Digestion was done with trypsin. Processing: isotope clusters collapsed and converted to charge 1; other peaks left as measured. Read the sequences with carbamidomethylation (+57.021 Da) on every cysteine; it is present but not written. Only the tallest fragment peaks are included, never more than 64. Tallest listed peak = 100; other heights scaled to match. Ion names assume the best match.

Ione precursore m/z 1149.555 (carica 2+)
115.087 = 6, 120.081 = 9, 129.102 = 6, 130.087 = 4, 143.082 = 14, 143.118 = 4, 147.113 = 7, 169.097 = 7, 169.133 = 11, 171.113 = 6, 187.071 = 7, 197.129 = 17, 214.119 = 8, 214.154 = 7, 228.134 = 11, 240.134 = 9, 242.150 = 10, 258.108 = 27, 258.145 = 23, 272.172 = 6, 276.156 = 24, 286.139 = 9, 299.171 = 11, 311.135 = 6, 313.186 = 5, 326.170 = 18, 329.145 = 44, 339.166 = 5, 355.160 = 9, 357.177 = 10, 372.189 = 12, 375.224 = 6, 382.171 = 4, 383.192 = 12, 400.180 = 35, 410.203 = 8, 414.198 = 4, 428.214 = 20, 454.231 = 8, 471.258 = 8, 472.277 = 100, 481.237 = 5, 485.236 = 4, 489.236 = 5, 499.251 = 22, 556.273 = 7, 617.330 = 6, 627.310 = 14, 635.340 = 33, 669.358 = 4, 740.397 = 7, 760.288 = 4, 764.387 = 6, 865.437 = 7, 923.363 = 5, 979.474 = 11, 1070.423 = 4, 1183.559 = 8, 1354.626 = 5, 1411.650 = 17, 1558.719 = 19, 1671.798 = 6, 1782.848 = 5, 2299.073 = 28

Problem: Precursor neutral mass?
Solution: 2297.095 Da. Working: subtract the proton mass 1.00728 from the m/z, then multiply by 2.

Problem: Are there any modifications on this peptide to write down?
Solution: The answer is no.

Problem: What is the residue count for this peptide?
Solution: 22 amino acid residues.

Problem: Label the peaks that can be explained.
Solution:
m/z 147.113: y1+ +K
m/z 276.156: y2+ +E
m/z 375.224: y3+ +V
m/z 472.277: y4+ +P
m/z 635.340: y5+ +Y
m/z 764.387: y6+ +E
m/z 865.437: y7+ +T
m/z 979.474: y8+ +N
m/z 1183.559: y10+ +GF
m/z 1354.626: y12+ +GN
m/z 1411.650: y13+ +G
m/z 1558.719: y14+ +F
m/z 1671.798: y15+ +I
m/z 143.082: b2+ +AA
m/z 214.119: b3+ +A
m/z 329.145: b4+ +D
m/z 400.180: b5+ +A
m/z 499.251: b6+ +V
m/z 627.310: b7+ +Q
m/z 740.397: b8+ +I
m/z 129.102: y1-H2O+
m/z 130.087: y1-NH3+
m/z 258.145: y2-H2O+
m/z 617.330: y5-H2O+
m/z 1782.848: y16-NH3+
m/z 311.135: b4-H2O+
m/z 382.171: b5-H2O+
m/z 481.237: b6-H2O+
m/z 115.087: a2+
m/z 372.189: a5+
m/z 471.258: a6+
m/z 143.118: int. AV-CO
m/z 169.133: int. PV-CO
m/z 171.113: int. AV
m/z 187.071: int. AD
m/z 197.129: int. PV
m/z 214.154: int. QI-CO
m/z 228.134: int. VQ
m/z 242.150: int. QI
m/z 258.108: int. AAD
m/z 286.139: int. DAV
m/z 299.171: int. AVQ
m/z 326.170: int. PVE
m/z 357.177: int. ADAV
m/z 414.198: int. DAVQ
m/z 489.236: int. EYPV
m/z 120.081: Imm-F

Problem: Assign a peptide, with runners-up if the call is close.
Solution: AAADAVQIFGGNGFNTEYPVEK
Assignment confidence: secure, 99%